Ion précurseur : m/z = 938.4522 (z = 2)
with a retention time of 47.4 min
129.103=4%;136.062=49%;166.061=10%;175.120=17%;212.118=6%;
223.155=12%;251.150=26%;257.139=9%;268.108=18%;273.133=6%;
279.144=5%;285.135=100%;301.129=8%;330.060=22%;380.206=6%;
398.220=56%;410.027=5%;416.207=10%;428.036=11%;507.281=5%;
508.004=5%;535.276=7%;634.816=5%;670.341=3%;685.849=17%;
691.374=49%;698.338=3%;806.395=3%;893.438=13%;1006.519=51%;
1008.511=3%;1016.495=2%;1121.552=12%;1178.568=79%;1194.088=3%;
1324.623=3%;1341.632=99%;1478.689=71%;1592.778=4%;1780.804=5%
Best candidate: FHLHYGDLSDTSNLTR
Certainty: near certain
Alternatives: none in contention
Chemical formula: C82H122N24O27
Monoisotopic mass: 1874.8911 Da
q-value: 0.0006
Order not fixed by the main ion series: F1-H2, T11-T15
Fragment matches:
mz,ion
285.14,b2
1341.63,y12
1178.57,y11
1478.69,y13
398.22,b3
1006.52,y9
691.37,y6
251.15,internal-HL
175.12,y1
893.44,y8
1121.55,y10
223.16,internal-HL-CO
257.14,a2
301.13,internal-HY
535.28,b4
273.13,internal-HY-CO
380.21,b3-H2O
507.28,a4
806.40,y7
698.34,b5

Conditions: Runs appear to be phosphoproteomic analyses (HAMMOC phosphopeptide enrichment) of Klebsiella pneumoniae and a magA-related sample. Digest: trypsin.